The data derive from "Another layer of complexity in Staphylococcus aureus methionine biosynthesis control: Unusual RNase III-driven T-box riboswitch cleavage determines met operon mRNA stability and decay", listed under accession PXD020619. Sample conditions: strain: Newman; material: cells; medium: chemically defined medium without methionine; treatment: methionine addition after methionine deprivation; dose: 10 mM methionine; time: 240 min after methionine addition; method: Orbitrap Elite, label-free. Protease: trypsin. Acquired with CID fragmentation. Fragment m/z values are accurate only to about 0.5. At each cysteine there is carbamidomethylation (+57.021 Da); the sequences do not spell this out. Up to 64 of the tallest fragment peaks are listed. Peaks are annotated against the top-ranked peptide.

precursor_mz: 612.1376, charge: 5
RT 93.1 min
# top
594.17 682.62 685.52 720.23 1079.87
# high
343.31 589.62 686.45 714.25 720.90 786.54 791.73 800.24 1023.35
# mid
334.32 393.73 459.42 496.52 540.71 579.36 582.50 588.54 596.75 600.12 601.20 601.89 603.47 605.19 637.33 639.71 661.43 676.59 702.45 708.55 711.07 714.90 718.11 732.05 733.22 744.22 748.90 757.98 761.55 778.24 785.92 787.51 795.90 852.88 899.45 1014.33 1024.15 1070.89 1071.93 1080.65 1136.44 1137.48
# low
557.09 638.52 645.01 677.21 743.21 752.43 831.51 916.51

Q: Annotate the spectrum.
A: 343.31: y6++; 393.73: y7++; 459.42: y4; 588.54: y5; 605.19: b10++; 637.33: b5; 638.52: b5 iso1; 661.43: b11++; 682.62: b17+++; 685.52: y6; 686.45: y6 iso1; 718.11: b12++; 720.23: b18+++; 757.98: b19+++; 786.54: y7; 787.51: y7 iso1; 791.73: b20+++; 1023.35: b17++; 1070.89: b18-H2O++; 1079.87: b18++; 1136.44: b19++

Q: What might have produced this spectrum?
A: ETIRHPETDEIIIRPDELITPEIAKK (0.99)

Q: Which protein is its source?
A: DNA-directed RNA polymerase subunit beta' (rpoC, P0C1T4), residues 854 to 879 (not unique: other genes encoding it, 1).